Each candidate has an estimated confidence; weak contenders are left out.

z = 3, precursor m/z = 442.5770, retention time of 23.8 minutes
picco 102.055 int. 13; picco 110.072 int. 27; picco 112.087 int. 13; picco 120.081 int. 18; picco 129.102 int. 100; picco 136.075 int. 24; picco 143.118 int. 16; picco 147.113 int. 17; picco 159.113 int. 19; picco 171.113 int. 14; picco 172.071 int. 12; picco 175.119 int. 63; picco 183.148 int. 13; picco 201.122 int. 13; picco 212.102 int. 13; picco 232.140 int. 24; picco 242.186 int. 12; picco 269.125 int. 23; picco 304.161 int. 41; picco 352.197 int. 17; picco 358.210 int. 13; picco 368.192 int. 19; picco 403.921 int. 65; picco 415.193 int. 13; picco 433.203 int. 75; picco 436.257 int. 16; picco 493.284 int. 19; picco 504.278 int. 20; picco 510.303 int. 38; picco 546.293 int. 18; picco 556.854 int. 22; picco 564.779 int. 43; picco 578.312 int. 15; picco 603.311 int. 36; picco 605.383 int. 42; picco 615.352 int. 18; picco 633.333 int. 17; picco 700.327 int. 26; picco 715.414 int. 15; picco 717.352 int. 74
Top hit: KIPNGVNGLEER (prob. 70%) / KIPNGVNGIEER (prob. 30%)
The I/L forms fit the peaks equally well.
Measured neutral mass: 1324.709 Da
Annotated peaks (best match): 102.055 [immonium E], 112.087 [immonium R-NH3], 175.119 [y1], 242.186 [b2], 269.125 [int. PNG], 304.161 [y2], 368.192 [int. PNGV], 415.193 [y3-H2O], 433.203 [y3], 436.257 [b4-NH3], 510.303 [b5], 546.293 [y4], 603.311 [y5], 700.327 [y6-NH3], 717.352 [y6]

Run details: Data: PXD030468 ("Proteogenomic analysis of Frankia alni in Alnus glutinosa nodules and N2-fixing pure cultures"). Recorded for this sample: organism: Frankia alni; strain: ACN14a. For digestion, trypsin was used. Spectrometer: Q Exactive HF.